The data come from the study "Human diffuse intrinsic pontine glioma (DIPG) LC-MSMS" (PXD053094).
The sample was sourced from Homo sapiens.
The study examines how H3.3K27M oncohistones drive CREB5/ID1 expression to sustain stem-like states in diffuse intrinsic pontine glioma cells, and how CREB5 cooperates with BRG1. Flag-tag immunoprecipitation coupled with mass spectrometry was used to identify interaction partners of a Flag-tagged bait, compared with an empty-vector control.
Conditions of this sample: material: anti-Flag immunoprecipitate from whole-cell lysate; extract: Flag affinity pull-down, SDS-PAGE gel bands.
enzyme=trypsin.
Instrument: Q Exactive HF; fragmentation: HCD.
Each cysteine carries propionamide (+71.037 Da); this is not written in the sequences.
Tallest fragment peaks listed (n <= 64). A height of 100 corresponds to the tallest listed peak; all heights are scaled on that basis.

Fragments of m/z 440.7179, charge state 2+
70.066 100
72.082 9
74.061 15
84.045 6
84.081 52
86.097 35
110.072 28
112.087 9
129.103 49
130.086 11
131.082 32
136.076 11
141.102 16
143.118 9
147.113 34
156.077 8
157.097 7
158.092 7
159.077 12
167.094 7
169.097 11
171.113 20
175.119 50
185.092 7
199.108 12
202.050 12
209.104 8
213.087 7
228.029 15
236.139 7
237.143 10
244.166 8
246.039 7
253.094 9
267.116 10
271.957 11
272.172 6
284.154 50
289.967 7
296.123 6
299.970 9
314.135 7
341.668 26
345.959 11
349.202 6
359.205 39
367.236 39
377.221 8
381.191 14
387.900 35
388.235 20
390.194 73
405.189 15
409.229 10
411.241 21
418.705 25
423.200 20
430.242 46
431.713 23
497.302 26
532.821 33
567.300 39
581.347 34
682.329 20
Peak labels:
| m/z | ion |
|---|---|
| 175.12 | y1 +R |
| 359.21 | y3 +PS |
| 430.24 | y4 +A |
| 567.30 | y5 +H |
| 284.15 | y5^2+ |
| 682.33 | y6 +D |
| 341.67 | y6^2+ |
| 390.19 | y7^2+ +P |
| 199.11 | b2 +TP |
| 314.14 | b3 +D |
| 158.09 | y1-NH3 |
| 381.19 | y7-H2O^2+ |
| 296.12 | b3-H2O |
| 74.06 | a1 |
| 171.11 | a2 |
| 431.71 | p-H2O^2+ |
| 141.10 | internal AP-CO |
| 157.10 | internal PS-CO |
| 169.10 | internal AP |
| 185.09 | internal PS |
| 209.10 | internal HA |
| 213.09 | internal PD |
| 253.09 | internal DH |
| 70.07 | immonium P |
| 110.07 | immonium H |
| 112.09 | immonium R-NH3 |
Call: TPDHAPSR
Confidence: almost certain
Chemical formula: C36H57N13O13
Share of listed intensity explained: 49%
Backbone bonds with an ion: 6 of 7
Protein match: DNA-directed RNA polymerase III subunit RPC3 (POLR3C, Q9BUI4)
Measured neutral mass: 879.421 Da
Order not fixed by the main ion series: P6-S7